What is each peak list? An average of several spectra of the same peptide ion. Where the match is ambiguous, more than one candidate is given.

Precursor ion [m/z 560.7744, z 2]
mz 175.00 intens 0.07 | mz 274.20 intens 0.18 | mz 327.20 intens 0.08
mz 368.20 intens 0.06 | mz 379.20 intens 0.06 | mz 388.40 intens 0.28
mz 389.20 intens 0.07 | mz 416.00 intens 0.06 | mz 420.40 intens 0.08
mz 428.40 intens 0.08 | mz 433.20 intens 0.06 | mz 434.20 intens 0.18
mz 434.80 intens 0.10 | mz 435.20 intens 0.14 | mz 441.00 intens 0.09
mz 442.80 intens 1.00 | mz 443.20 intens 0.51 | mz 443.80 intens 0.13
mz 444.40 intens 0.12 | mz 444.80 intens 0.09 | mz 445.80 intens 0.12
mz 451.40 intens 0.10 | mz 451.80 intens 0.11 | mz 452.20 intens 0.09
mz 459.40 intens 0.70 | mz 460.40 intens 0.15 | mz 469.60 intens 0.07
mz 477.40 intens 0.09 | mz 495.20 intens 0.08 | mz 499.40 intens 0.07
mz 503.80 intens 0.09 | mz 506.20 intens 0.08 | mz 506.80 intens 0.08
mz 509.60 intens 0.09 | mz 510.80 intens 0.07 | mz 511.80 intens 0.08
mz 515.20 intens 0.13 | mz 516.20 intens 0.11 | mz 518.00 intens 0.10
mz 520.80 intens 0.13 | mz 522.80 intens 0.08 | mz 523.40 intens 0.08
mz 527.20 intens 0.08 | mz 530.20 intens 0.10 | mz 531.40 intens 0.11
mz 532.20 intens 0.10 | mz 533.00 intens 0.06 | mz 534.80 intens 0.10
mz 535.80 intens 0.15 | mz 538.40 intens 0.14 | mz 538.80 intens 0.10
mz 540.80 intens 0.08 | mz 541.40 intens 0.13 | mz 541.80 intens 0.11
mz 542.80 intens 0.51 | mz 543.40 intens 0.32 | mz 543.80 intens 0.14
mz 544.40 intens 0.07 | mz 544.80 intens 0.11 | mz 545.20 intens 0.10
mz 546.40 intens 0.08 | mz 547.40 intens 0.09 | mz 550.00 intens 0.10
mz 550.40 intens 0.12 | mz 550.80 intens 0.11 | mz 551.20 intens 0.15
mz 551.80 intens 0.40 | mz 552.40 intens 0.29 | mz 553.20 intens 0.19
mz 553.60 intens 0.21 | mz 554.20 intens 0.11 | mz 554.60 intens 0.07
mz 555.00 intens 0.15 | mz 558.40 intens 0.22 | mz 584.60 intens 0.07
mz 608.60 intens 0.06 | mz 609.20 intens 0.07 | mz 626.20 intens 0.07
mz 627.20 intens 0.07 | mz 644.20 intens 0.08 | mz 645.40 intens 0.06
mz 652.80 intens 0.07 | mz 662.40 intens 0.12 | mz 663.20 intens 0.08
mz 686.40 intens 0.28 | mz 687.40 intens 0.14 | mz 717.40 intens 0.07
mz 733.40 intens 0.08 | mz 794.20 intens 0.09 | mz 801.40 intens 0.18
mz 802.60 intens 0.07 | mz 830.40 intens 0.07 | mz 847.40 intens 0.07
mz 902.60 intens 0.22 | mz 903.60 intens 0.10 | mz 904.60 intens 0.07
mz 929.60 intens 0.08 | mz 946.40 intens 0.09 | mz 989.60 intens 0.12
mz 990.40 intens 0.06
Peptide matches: {"MSTDQVANVR": "99%"}
Backbone bonds with an ion: 9 of 9
Order not shown by the fragments: none
Explained peaks: 175.00 [y1]; 274.20 [y2]; 388.40 [y3]; 389.20 [y3 isotope]; 442.80 [y8-H2O++]; 451.80 [y8++]; 459.40 [y4]; 460.40 [y4 isotope]; 545.20 [b5-H2O]; 551.80 [parent-H2O++]; 558.40 [y5]; 662.40 [b6]; 686.40 [y6]; 687.40 [y6 isotope]; 733.40 [b7]; 801.40 [y7]; 802.60 [y7 isotope]; 830.40 [b8-NH3]; 847.40 [b8]; 902.60 [y8]; 903.60 [y8 isotope]; 929.60 [b9-NH3]; 946.40 [b9]; 989.60 [y9]; 990.40 [y9 isotope]

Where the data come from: The sample originates from Danio rerio. Fragmentation | CID. Expect fragment mass errors of up to 0.5 m/z.